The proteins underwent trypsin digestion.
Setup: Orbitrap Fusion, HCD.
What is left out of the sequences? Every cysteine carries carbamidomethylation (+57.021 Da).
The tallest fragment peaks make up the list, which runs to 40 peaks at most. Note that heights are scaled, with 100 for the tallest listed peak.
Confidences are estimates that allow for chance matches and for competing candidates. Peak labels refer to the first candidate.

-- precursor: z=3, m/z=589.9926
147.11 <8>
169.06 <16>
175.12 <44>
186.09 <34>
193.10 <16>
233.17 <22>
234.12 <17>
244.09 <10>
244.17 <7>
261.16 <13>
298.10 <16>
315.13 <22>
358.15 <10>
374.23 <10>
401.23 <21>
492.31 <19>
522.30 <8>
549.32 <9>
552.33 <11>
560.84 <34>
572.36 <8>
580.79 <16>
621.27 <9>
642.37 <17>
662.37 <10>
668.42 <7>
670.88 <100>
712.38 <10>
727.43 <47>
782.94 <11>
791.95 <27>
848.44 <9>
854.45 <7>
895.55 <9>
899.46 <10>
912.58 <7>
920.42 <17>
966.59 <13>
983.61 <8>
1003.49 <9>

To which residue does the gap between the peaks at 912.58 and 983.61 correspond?
The spacing of 71.03 matches alanine (A), whose residue mass is 71.04.

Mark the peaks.
175.12 y_1 +R; 572.36 y_5; 912.58 y_8 +QVI; 983.61 y_9 +A; 492.31 y_9++; 560.84 y_10++ +H; 642.37 y_11++ +Y; 670.88 y_12++ +G; 727.43 y_13++ +L; 791.95 y_14++ +E; 186.09 b_2 +AN; 315.13 b_3 +E; 668.42 y_6-NH3; 895.55 y_8-NH3; 966.59 y_9-NH3; 552.33 y_10-NH3++; 662.37 y_12-NH3++; 782.94 y_14-H2O++; 169.06 b_2-NH3; 298.10 b_3-NH3; 244.09 int(NE); 358.15 int(GYH)

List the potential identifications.
ANELGYHAQVILAGRR
Estimated probability: 0.99

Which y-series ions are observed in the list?
y1, y5, y8, y9, y10, y11, y12, y13 and y14.

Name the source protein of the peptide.
Nucleotide sugar dehydrogenase (wbtE, D5RFH2), residues 272 to 287.